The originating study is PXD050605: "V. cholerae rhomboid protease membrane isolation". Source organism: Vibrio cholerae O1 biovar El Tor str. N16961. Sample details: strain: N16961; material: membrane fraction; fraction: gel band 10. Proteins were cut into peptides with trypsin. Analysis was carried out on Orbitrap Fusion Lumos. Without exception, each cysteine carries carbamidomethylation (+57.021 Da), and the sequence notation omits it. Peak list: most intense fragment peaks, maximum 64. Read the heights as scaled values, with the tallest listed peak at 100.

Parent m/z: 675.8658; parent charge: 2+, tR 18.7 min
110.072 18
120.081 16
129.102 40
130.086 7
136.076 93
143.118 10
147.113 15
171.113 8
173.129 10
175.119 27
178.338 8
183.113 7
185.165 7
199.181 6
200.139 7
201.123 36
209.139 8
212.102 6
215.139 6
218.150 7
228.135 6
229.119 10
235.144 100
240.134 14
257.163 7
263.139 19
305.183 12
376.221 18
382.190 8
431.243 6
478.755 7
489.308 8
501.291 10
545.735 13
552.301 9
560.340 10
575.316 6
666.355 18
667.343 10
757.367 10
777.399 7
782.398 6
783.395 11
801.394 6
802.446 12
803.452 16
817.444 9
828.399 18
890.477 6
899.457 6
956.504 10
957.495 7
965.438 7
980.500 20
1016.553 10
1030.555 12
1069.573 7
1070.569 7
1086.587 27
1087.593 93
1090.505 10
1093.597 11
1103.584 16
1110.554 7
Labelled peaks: y1+ +R 175.119, y5+ 575.316, y7+ +LE 817.444, y8+ +Y 980.500, y9+ +I 1093.597, b2-H2O+ 240.134, imm(Y) 136.076
Best match: EKIYLEGELTR
Probability correct: 95%
Other candidates: none
Formula: C60H99N15O20 | Precursor mass error: -1.5 ppm | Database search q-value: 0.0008 | Source protein: Plasmid-related protein (VC_0490, Q9KUM5) | Protein positions: 389-399 | Species: Vibrio cholerae | Order not fixed by the main ion series: E1-K2, L5-E6, G7-T10
Probable second peptide in the scan: YVGGGLNQAIASAK, 2+, precursor 674.87. Ions: y1+ 147.113, y2+ 218.150, b2+ 263.139, y3+ 305.183, y4+ 376.221, y6+ 560.340, y8+ 802.446, y12+ 1086.587